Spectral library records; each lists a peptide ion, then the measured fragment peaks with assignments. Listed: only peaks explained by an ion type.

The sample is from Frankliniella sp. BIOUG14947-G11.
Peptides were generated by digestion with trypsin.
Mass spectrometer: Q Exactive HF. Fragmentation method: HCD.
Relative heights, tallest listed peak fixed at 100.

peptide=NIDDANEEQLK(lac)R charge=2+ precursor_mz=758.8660
175.119 12 y1+
200.139 100 a2+
228.133 38 b2+
326.134 8 b3-NH3+
375.234 9 y2+
416.141 8 int. DDAN
488.318 11 y3+
616.377 20 y4+
745.418 21 y5+
874.462 16 y6+
988.506 25 y7+
1059.536 30 y8+
1174.568 31 y9+
1289.593 80 y10+
ID confidence: 0.90

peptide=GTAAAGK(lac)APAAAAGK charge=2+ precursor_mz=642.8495
129.103 13 y1-H2O+
204.135 12 y2+
212.103 47 b3-H2O+
230.113 27 b3+
273.155 9 a4+
275.171 14 y3+
283.140 9 b4-H2O+
301.150 23 b4+
329.183 7 y4-NH3+
344.192 12 a5+
346.209 11 y4+
354.178 21 b5-H2O+
372.188 11 b5+
417.245 8 y5+
492.778 11 y11++
563.815 8 y13++
585.336 75 y7+
611.316 8 b7-H2O+
633.841 8 parent-H2O++
639.348 9 y8-NH3+
656.371 67 y8+
682.348 8 b8-H2O+
856.486 23 y9+
913.510 100 y10+
984.545 68 y11+
1055.588 11 y12+
ID confidence: 0.90

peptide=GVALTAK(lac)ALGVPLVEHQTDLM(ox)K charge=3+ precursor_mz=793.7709
129.102 37 a2+
147.113 7 y1+
157.097 39 b2+
157.134 8 int. AL-CO
185.129 10 int. AL
215.139 9 int. LT
228.134 80 b3+
242.150 15 int. ALG
272.160 14 int. AK(lac)
286.176 11 int. ALT
294.148 7 y2+
313.222 22 a4+
341.218 16 b4+
343.197 9 int. AK(lac)A
373.208 10 int. TAK(lac)
385.245 6 int. K(lac)AL
407.233 8 y3+
414.270 6 a5+
442.266 18 b5+
444.245 13 int. TAK(lac)A
495.292 13 b6-H2O+
513.302 14 b6+
631.840 20 y11-CH4SO++
663.838 73 y11++
695.408 10 b7-H2O+
709.885 6 y13-CH4SO++
713.420 10 b7+
741.884 36 y13++
784.451 6 b8+
798.424 32 y14++
833.943 46 y15++
888.424 13 y7+
934.003 24 y16++
937.523 7 y17-CH4SO++
969.522 22 y17++
1017.465 10 y8+
1020.044 23 y18++
1116.541 5 y9+
1229.610 6 y10+
1262.671 32 y11-CH4SO+
1326.669 100 y11+
1418.758 6 y13-CH4SO+
1425.741 6 y12+
1482.760 14 y13+
ID confidence: 0.90